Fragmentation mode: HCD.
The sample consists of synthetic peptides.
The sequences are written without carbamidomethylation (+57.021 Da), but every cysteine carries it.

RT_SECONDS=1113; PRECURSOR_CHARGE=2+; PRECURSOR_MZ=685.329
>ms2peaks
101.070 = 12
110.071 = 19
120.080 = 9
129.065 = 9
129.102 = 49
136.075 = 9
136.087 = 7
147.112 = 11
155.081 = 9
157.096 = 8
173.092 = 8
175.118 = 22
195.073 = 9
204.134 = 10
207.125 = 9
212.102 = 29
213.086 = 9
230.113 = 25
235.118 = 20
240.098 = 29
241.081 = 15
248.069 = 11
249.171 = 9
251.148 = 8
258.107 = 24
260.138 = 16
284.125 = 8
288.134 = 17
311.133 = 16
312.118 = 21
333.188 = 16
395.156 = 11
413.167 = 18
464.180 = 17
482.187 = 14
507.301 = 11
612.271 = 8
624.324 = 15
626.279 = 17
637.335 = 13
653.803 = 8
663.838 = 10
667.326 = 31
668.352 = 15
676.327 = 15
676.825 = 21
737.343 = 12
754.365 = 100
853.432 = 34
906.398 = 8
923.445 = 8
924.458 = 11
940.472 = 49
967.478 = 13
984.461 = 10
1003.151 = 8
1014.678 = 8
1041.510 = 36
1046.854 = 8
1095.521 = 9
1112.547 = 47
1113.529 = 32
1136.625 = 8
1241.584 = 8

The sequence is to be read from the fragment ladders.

The precursor ion (m/z 685.329, charge 2+) has a neutral mass of 1368.643 Da.

With water plus a proton (19.018) as the starting point, the y ladder from the C-terminus reads:
y1 147.112: +128.094 = K
y2 204.134: +57.022 = G
y4 507.301: +303.167 = a gap that fits F + R (order open)
y5 667.326: +160.025 = C(+57.02)
y6 754.365: +87.039 = S
y7 853.432: +99.067 = V
y8 940.472: +87.040 = S
y9 1041.510: +101.038 = T
y10 1112.547: +71.037 = A
y11 1241.584: +129.037 = E
Subtract the last y ion from the whole peptide (MH+): 128.07 = Q

Sequence with mass gaps: QEATSVSC<gap 303.167>GK.

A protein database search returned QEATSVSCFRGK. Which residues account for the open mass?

Gap 303.167 -> FR (303.170)
The whole peptide comes to 1368.646 Da, against 1368.643 measured.

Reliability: 0.99
Peak labels: 101.070 [a1] | 120.080 [F immonium] | 129.102 [y1-18] | 147.112 [y1] | 155.081 [int. AT-18] | 173.092 [int. AT] | 204.134 [y2] | 230.113 [a2] | 240.098 [b2-18] | 241.081 [b2-17] | 248.069 [int. SC] | 258.107 [b2] | 311.133 [b3-18] | 312.118 [b3-17] | 413.167 [b4-17] | 507.301 [y4] | 612.271 [b11^2] | 667.326 [y5] | 676.327 [p-18^2] | 676.825 [p-18^2 isotope] | 737.343 [y6-17] | 754.365 [y6] | 853.432 [y7] | 923.445 [y8-17] | 940.472 [y8] | 1041.510 [y9] | 1095.521 [y10-17] | 1112.547 [y10] | 1241.584 [y11]